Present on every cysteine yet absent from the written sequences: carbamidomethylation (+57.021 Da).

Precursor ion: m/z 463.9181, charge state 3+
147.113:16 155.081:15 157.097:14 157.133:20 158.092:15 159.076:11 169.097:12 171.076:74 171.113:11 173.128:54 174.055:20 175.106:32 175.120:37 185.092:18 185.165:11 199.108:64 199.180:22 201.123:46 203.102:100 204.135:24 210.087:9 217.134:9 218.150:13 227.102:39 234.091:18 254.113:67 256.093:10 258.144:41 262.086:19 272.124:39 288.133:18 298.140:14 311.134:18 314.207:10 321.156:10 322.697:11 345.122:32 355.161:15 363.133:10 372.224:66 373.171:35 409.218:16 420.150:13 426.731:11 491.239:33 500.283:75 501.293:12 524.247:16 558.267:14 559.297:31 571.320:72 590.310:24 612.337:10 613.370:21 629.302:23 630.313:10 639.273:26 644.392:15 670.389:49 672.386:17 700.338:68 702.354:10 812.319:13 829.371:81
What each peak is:
175.120: y1 +R
491.239: y4 +GQM
590.310: y5 +V
559.297: b5
672.386: b6 +I
158.092: y1-NH3
644.392: a6
Proposed sequence: FRPTGIQVGQMR
Reliability: fairly confident, 90%
Modifications: none; Theoretical neutral mass: 1388.7347 Da; Precursor mass error: -1.6 ppm; Intensity explained: 10%; Bonds covered: 5 of 11; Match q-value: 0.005; From protein: Gamma-glutamyl phosphate reductase (proA, Q1LJ33); Taxon: Cupriavidus metallidurans

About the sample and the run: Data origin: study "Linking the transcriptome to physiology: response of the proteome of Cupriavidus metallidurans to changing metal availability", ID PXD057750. This sample is of Cupriavidus metallidurans CH34 origin. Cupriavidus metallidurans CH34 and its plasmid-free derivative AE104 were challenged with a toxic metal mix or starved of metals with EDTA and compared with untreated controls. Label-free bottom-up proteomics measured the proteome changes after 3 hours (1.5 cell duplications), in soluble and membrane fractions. Conditions of this sample: medium: Tris-buffered mineral salt medium with sodium gluconate. The digest was prepared with trypsin. The instrument in this experiment was Orbitrap Exploris 480; ions were fragmented by HCD.